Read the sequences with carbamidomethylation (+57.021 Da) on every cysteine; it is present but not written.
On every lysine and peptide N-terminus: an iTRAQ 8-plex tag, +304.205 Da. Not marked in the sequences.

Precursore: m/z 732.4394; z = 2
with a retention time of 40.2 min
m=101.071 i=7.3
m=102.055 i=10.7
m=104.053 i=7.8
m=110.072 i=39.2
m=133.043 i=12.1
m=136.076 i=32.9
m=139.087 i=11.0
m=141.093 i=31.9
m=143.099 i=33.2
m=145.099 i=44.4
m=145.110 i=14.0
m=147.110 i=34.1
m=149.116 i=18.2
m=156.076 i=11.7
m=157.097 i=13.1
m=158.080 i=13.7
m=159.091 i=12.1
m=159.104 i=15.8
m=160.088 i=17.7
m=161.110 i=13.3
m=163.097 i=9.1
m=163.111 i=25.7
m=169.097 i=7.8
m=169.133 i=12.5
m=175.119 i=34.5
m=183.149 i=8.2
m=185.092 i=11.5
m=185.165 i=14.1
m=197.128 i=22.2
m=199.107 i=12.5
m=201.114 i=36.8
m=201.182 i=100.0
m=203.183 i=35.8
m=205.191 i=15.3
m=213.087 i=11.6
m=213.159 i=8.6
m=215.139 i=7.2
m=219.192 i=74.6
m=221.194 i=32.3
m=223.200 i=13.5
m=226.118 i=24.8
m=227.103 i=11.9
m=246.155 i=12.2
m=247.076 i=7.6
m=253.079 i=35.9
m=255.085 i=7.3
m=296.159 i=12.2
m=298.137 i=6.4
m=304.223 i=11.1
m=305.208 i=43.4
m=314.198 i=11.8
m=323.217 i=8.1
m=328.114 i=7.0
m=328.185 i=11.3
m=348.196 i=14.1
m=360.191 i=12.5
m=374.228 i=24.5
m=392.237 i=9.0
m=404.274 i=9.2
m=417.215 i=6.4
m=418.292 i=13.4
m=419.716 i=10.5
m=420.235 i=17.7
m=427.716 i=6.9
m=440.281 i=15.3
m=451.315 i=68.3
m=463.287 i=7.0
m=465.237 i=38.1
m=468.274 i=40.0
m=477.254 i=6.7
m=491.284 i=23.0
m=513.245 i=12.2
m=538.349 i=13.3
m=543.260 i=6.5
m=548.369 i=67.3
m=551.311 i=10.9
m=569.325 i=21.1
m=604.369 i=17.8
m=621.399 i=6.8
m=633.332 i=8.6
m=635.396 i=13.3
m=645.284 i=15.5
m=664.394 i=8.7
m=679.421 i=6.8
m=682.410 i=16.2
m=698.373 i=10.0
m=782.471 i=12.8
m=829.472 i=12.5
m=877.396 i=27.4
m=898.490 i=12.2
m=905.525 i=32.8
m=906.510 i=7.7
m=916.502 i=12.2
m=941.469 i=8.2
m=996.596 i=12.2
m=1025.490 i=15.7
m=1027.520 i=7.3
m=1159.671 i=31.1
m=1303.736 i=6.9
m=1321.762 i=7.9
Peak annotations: [(451.32, "y1"), (548.37, "y2"), (635.40, "y3"), (782.47, "y4"), (996.60, "y6"), (468.27, "b1"), (569.33, "b2"), (682.41, "b3"), (829.47, "b4"), (916.50, "b5"), (551.31, "b2-H2O"), (664.39, "b3-H2O"), (898.49, "b5-H2O"), (440.28, "a1"), (136.08, "immonium Y")]
Top candidate: YTIFSPK 99%
Calculated mass: 1462.8645 Da | Error: -0.2 ppm | Explained intensity: 19% | Bonds covered: 6 of 6 | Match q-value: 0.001 | Source protein: leucine--tRNA ligase (C7M84_003615, A0A423TMN7) | Position in protein: 142-148

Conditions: The sample was taken from Penaeus vannamei. Conditions of this sample: material: hepatopancreas; treatment: white spot syndrome virus infection; time: 12 h post infection. Proteins were proteolysed with trypsin. The instrument was Q Exactive HF.